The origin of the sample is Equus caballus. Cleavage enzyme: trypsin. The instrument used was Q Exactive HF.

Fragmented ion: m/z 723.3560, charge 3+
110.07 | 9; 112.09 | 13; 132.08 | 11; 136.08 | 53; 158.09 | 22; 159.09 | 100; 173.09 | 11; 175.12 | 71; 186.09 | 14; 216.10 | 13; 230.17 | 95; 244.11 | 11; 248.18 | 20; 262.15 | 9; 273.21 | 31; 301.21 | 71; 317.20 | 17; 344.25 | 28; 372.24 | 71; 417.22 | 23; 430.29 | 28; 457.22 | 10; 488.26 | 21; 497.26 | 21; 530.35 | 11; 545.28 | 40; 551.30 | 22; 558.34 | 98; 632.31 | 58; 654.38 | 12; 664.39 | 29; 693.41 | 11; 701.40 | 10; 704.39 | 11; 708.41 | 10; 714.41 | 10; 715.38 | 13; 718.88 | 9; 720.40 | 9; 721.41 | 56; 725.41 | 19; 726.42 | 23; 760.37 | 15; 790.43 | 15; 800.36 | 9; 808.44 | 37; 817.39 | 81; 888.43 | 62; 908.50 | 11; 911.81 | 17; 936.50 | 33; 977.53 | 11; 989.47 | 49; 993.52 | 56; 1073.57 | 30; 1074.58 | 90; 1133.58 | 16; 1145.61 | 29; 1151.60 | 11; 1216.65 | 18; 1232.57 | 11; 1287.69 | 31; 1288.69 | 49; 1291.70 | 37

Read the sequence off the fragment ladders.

Precursor at m/z 723.3560 and 3+, hence neutral mass 2167.046 Da.

We read the y series from the C-terminus, starting from water plus a proton (19.018):
y1 175.12: +156.10 = R
y ion 417.22: +242.10 = a gap, perhaps N + Q
y ion 488.26: +71.04 = A
y ion 545.28: +57.02 = G
y ion 632.31: +87.03 = S
y ion 760.37: +128.06 = Q
y ion 817.39: +57.02 = G
y ion 888.43: +71.04 = A
y ion 989.47: +101.04 = T
y ion 1232.57: +243.10 = a gap, perhaps D + Q, or E + N, or G + W
MH+ - last y ion: 935.48 = an unresolved gap

Starting from a proton (1.007), the b series reads from the N-terminus:
b1 317.20: +316.19 = S with the terminal +229.16
b2 430.29: +113.09 = L/I
b3 558.34: +128.05 = Q
b4 721.41: +163.07 = Y
b5 808.44: +87.03 = S
b6 936.50: +128.06 = Q
b7 993.52: +57.02 = G

From b 993.52, y 989.47 and the neutral mass: 186.07 = W

So far the sequence reads (tmt)-SLQYSQGWTAGQSGA[242.10]R, with masses in place of the unread parts. I and L are not distinguished.

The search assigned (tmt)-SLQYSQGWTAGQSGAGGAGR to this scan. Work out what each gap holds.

GGAG accounts for the 242.10 gap (calc. 242.102).
The peptide's calculated mass is 2167.061 Da.

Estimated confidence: 0.99
Annotated peaks: Imm-R-NH3 at 112.09, Imm-Y at 136.08, y1-NH3 at 158.09, Imm-W at 159.09, int. TA at 173.09, y1 at 175.12, int. QG at 186.09, int. SQ at 216.10, whole tag at 230.17, int. GW at 244.11, b1 at 317.20, y5 at 417.22, b2 at 430.29, y6 at 488.26, a3 at 530.35, y7 at 545.28, b3 at 558.34, y8 at 632.31, a4 at 693.41, b4 at 721.41, y9 at 760.37, b5-H2O at 790.43, y10-NH3 at 800.36, b5 at 808.44, y10 at 817.39, y11 at 888.43, a6 at 908.50, b6 at 936.50, y12 at 989.47, b7 at 993.52, y14 at 1232.57